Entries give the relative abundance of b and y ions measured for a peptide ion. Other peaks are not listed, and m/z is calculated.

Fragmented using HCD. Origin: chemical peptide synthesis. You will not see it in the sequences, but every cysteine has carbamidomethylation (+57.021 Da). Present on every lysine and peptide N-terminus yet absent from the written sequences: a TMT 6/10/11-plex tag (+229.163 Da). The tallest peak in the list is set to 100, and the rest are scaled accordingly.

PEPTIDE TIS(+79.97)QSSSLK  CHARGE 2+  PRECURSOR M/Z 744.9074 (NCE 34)
331.218	64	b1
376.276	100	y1
444.302	34	b2
489.360	21	y2
576.392	18	y3
663.424	25	y4
750.456	29	y5
878.514	21	y6

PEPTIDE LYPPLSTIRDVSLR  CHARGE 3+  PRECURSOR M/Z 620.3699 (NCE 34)
175.119	85	y1
288.203	5	y2
343.254	57	b1
373.219	2	y6++
375.235	8	y3
429.761	5	y7++
474.303	63	y4
480.285	4	y8++
506.318	100	b2
523.801	3	y9++
589.330	18	y5
603.370	8	b3
635.890	8	b9++
677.396	62	y12++
693.403	52	b10++
742.937	7	b11++
758.928	39	y13++
786.453	24	b12++
813.507	8	b5
842.995	23	b13++
900.539	4	b6
1001.587	3	b7

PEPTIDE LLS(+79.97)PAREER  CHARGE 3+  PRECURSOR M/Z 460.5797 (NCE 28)
175.119	13	y1
295.156	3	y4++
304.162	23	y2
330.675	2	y5++
343.254	7	b1
379.201	100	y6++
433.204	6	y3
456.338	4	b2
474.267	2	b6++
538.789	3	b7++
603.310	2	b8++

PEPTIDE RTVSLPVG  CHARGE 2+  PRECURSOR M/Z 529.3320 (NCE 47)
175.108	20	y2
272.160	47	y3
337.213	100	b4++
386.271	25	b1
393.755	30	b5++
487.319	8	b2
586.387	18	b3
673.419	72	b4
786.503	38	b5